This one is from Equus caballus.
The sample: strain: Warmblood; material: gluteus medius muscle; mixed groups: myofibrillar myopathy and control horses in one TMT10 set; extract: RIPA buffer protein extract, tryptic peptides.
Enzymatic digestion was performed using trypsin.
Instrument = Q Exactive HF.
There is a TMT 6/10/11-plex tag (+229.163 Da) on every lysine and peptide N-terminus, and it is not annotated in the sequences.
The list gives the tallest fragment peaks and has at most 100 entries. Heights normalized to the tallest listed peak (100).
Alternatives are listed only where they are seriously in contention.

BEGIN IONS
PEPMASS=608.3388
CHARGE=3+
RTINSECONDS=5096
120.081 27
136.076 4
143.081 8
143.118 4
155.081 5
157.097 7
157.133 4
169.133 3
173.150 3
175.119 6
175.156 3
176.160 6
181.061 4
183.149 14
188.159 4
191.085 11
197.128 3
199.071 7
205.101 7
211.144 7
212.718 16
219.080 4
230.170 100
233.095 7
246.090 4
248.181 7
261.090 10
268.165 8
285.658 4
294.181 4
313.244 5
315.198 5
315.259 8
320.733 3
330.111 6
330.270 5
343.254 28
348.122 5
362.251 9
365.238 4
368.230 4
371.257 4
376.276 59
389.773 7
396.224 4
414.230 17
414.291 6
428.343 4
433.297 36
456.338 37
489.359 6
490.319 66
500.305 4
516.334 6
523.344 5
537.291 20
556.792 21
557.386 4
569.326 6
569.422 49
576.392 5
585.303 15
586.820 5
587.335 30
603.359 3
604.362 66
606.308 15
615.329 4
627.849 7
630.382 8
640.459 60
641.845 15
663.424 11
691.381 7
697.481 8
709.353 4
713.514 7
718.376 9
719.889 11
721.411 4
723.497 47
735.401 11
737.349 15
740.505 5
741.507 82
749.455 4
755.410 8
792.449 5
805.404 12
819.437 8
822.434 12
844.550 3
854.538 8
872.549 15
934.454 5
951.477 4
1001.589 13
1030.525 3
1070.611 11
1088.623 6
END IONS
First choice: LILATMESMNGGK 99%
Mods: only the fixed ones; Elemental formula: C73[13C]8H141N17[15N]2O23S2; Theoretical neutral mass: 1822.0098 Da; Matched intensity: 64%; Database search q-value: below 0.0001; Taxon: Equus caballus; Measured neutral mass: 1821.995 Da; Stretches of unproven order: none
Ions assigned: 191.09: int(SM-CO), 205.10: int(TM-CO), 219.08: int(SM), 230.17: intact tag, 233.10: int(TM), 246.09: int(MN), 261.09: int(ME), 315.26: a1, 330.11: int(MES-H2O), 343.25: b1, 348.12: int(MES), 376.28: y1, 428.34: a2, 433.30: y2, 456.34: b2, 490.32: y3, 569.42: b3, 587.34: y4-NH3, 604.36: y4, 640.46: b4, 713.51: a5, 718.38: y5-NH3, 723.50: b5-H2O, 735.40: y5, 741.51: b5, 805.40: y6-NH3, 822.43: y6, 844.55: a6, 854.54: b6-H2O, 872.55: b6, 934.45: y7-NH3, 951.48: y7, 1001.59: b7, 1070.61: b8-H2O, 1088.62: b8
Another precursor seems to contribute: DFNMPLTISSLK (3+), giving 489.36: y2, 576.39: y3, 606.31: b3, 663.42: y4, 737.35: b4